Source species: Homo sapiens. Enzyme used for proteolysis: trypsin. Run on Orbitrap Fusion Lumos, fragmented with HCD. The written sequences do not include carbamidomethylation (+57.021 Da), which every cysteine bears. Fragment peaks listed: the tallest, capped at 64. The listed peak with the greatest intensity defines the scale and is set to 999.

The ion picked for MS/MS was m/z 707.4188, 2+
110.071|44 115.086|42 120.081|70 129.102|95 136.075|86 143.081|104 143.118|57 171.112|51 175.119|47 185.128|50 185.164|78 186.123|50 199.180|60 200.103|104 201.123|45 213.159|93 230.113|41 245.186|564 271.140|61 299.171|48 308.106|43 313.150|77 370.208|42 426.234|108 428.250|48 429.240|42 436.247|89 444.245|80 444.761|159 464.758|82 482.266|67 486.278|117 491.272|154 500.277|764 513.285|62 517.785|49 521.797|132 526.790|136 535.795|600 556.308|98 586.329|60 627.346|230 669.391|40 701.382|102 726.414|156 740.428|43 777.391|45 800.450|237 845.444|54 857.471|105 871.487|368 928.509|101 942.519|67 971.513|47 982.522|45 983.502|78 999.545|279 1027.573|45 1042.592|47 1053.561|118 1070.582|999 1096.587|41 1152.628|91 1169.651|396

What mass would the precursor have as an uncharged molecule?
The value is 1412.823 Da, the product of (m/z − 1.00728) and 2.

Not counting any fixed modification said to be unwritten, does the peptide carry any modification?
No, there is none to report.

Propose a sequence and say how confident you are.
1) AASTIKEVAQAVLL, probability 99%

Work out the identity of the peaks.
245.186 y_2; 143.081 b_2; 230.113 b_3; 444.245 b_5; 701.382 b_7; 800.450 b_8; 871.487 b_9; 436.247 b_9^2; 999.545 b_10; 500.277 b_10^2; 1070.582 b_11; 535.795 b_11^2; 1169.651 b_12; 313.150 b_4-18; 426.234 b_5-18; 982.522 b_10-17; 491.272 b_10-18^2; 1053.561 b_11-17; 526.790 b_11-18^2; 1152.628 b_12-17; 115.086 a_2; 1042.592 a_11; 143.118 int VA-28; 171.112 int VA; 185.164 int VL-28; 200.103 int AQ; 213.159 int VL; 271.140 int AQA; 299.171 int VAQ; 370.208 int VAQA; 428.250 int KEVA

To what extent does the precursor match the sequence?
Calculated m/z 707.4192 implies an error of -0.6 ppm.

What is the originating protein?
Serine palmitoyltransferase 1 (SPTLC1, O15269), residues 460 to 473.

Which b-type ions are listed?
b2, b3, b5, b7, b8, b9, b10, b11 and b12.

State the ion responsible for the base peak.
Peak m/z 1070.582 -> b_11: the first 11 residues (AASTIKEVAQA), charge 1+.